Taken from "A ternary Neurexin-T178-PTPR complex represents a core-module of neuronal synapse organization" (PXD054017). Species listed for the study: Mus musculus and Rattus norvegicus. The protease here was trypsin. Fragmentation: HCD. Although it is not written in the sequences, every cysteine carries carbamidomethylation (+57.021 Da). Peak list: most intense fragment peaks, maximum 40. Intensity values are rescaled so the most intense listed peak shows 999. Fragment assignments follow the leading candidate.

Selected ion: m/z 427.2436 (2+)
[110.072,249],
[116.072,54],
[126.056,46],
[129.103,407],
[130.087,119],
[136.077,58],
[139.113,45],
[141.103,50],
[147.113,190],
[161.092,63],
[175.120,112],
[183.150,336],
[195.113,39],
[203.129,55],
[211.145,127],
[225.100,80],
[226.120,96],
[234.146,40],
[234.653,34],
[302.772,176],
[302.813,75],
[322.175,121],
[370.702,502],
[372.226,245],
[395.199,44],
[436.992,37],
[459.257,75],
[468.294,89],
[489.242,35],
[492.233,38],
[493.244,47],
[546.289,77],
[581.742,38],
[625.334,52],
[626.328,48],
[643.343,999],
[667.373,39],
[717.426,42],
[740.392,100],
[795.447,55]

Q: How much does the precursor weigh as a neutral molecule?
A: It comes to 852.473 Da, via (m/z − 1.00728) × 2.

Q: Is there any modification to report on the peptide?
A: No, there is none to report.

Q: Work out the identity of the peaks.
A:
mz,ion
129.103,y1-H2O
130.087,y1-NH3
147.113,y1
183.150,a2
195.113,internal PP
211.145,b2
226.120,internal PQ
322.175,y6++
370.702,y7++
372.226,y3
459.257,y4
546.289,y5
625.334,y6-H2O
643.343,y6
740.392,y7

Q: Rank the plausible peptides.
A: LPPSSPQK, probability 99%

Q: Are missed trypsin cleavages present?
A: No site was missed.